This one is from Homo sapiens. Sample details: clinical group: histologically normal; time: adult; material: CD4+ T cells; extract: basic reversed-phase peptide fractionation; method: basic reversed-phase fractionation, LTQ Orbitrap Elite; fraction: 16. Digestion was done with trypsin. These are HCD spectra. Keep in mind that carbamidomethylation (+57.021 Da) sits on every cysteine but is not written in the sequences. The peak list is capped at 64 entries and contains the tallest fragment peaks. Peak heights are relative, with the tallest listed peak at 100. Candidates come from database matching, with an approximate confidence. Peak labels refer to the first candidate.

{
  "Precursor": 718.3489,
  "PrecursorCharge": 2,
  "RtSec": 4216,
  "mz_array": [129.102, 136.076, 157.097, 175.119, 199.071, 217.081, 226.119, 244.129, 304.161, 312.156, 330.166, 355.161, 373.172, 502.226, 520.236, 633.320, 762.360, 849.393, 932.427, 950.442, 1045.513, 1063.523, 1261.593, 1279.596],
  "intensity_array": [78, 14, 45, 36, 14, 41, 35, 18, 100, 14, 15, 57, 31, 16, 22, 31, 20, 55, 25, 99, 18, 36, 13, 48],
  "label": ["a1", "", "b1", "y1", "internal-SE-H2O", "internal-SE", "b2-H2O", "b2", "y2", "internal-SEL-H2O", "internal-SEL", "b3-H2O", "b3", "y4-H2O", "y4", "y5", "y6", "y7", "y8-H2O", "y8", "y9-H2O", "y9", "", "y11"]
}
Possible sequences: {"(carb)-ISELTSELTDER": "99%"}
Elemental formula: C58H98N16O26; Monoisotopic mass: 1434.6838 Da; Intensity explained: 97%; Source protein: Unconventional myosin-XVIIIa (MYO18A, Q92614); Protein's organism: Homo sapiens; Neutral mass: 1434.683 Da